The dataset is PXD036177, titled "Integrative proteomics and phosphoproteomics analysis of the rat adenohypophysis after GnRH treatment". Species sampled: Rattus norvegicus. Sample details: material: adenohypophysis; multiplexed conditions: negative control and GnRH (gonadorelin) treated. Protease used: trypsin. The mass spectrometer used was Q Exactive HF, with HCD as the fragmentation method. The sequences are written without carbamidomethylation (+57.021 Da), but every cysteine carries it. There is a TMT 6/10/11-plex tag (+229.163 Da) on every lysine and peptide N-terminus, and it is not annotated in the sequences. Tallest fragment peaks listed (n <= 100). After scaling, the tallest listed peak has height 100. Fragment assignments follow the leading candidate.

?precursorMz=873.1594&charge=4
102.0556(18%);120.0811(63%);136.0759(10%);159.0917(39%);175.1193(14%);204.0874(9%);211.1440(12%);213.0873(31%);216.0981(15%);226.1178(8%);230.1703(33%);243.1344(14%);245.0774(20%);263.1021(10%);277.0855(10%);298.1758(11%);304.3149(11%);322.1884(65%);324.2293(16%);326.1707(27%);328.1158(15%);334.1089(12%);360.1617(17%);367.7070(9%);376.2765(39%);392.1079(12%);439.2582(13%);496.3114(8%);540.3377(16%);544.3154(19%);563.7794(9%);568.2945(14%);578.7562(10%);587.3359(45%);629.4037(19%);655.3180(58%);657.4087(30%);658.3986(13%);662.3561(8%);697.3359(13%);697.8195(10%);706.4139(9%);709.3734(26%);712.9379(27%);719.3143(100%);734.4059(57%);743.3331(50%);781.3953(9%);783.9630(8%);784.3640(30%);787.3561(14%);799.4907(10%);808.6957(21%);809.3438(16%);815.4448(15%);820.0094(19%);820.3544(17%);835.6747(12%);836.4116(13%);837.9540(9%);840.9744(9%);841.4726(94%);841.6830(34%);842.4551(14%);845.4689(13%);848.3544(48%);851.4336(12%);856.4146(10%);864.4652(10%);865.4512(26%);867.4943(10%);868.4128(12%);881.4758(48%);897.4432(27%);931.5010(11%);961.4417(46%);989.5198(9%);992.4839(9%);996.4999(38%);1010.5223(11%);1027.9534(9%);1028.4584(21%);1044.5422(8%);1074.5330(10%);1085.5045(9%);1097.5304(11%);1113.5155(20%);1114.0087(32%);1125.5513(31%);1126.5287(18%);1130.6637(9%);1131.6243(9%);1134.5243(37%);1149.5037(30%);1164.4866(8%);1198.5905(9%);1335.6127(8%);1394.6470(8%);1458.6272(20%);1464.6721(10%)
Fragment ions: y1 at 175.1193, y6 at 719.3143, y6++ at 360.1617, y7 at 848.3544, y8 at 961.4417, y9 at 1074.5330, y12 at 1335.6127, y13 at 1464.6721, b3 at 587.3359, b4 at 734.4059, b5 at 881.4758, b6 at 996.4999, b7 at 1125.5513, b10 at 1458.6272, y6-CH4SO at 655.3180, y7-CH4SO at 784.3640, y8-CH4SO at 897.4432, y9-CH4SO at 1010.5223, b10-CH4SO at 1394.6470, a4 at 706.4139, internal PDL at 326.1707, internal DPD at 328.1158, internal M(ox)AD at 334.1089, internal PDLL at 439.2582, internal PDLLE at 568.2945, immonium E at 102.0556, immonium F at 120.0811, tag ion at 230.1703
Candidates: {"TQQFFDEM(ox)ADPDLLEESSSLLEPNEM(ox)GR": "good, 90%"}
PTMs: oxidation on M8 and oxidation on M26
Chemical formula: C145[13C]4H230N35[15N]O56S2
Monoisotopic mass: 3488.5802 Da
Share of listed intensity explained: 40%
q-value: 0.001
Source protein: V-type proton ATPase 116 kDa subunit a 1 (Atp6v0a1, P25286)
Position in protein: 135-162
Neutral mass: 3488.608 Da